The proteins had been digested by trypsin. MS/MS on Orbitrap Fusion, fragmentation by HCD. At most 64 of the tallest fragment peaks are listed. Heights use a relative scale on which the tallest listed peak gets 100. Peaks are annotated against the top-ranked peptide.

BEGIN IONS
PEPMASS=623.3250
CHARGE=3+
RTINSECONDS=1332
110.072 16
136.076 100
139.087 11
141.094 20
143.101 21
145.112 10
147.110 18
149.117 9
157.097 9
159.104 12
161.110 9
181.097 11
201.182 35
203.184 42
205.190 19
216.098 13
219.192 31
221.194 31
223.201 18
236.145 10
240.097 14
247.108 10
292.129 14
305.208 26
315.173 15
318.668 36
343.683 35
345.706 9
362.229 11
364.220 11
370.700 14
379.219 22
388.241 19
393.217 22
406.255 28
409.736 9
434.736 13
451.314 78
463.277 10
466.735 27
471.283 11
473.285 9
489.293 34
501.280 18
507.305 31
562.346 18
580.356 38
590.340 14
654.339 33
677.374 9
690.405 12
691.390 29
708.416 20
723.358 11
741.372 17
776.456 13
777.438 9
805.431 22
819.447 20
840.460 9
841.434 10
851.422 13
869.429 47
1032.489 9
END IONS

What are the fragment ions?
451.314 = y1+ +K(itraq8), 580.356 = y2+ +E, 708.416 = y3+ +Q, 406.255 = b1+ +(itraq8)-T, 507.305 = b2+ +T, 654.339 = b3+ +M(ox), 741.372 = b4+ +S, 869.429 = b5+ +Q, 1032.489 = b6+ +Y, 562.346 = y2-H2O+, 690.405 = y3-H2O+, 691.390 = y3-NH3+, 345.706 = y3-H2O++, 819.447 = y4-NH3+, 409.736 = y4-H2O++, 489.293 = b2-H2O+, 590.340 = b3-CH4SO+, 677.374 = b4-CH4SO+, 723.358 = b4-H2O+, 805.431 = b5-CH4SO+, 851.422 = b5-H2O+, 841.434 = a5+, 216.098 = internal-SQ, 292.129 = internal-QY, 136.076 = Y immonium, 305.208 = cleaved tag

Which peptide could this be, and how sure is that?
(itraq8)-TTM(ox)SQYQQEK(itraq8) 0.99

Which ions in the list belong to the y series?
y1, y2 and y3.

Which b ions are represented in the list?
b1, b2, b3, b4, b5 and b6.

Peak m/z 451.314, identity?
The ion at m/z 451.314 is y1+, corresponding to the last residue (K), charge 1+.